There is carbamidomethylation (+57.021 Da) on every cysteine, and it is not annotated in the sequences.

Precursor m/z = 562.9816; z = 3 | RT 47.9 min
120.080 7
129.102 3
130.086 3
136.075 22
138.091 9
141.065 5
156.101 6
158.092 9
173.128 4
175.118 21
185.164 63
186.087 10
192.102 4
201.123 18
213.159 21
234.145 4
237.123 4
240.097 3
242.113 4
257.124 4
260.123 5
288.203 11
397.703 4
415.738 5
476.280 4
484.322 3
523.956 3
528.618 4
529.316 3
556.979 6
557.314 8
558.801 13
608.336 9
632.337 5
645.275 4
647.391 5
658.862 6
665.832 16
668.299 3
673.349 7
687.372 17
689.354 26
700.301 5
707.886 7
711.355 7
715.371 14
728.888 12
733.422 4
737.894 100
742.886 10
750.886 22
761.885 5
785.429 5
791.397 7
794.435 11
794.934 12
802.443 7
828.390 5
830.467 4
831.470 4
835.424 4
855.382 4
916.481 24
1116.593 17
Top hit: VLTGTVK[+72.0211]NIGNTELR
Certainty: 30%
Precursor neutral mass: 1685.923 Da
Peak assignments:
y13²⁺	737.894
a2	185.164
y6	689.354
y8	916.481
y1	175.118
b2	213.159
internal-TV	201.123
y12²⁺	687.372
y9	1116.593
y9²⁺	558.801
y14²⁺ isotope	794.934
y13-H2O²⁺	728.888
y2	288.203
y14²⁺	794.435
y1-NH3	158.092
y10²⁺	608.336
precursor-H2O³⁺ isotope	557.314
y7	802.443
y11²⁺	658.862
precursor-H2O³⁺	556.979
internal-TGT	260.123
y5	632.337
internal-TGT-H2O	242.113
internal-TV-CO	173.128

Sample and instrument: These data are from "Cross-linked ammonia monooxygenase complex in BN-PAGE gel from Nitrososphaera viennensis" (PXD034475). Source organism: Nitrososphaera viennensis EN76. Digestion protease: trypsin. Instrument and fragmentation method: Q Exactive HF, HCD.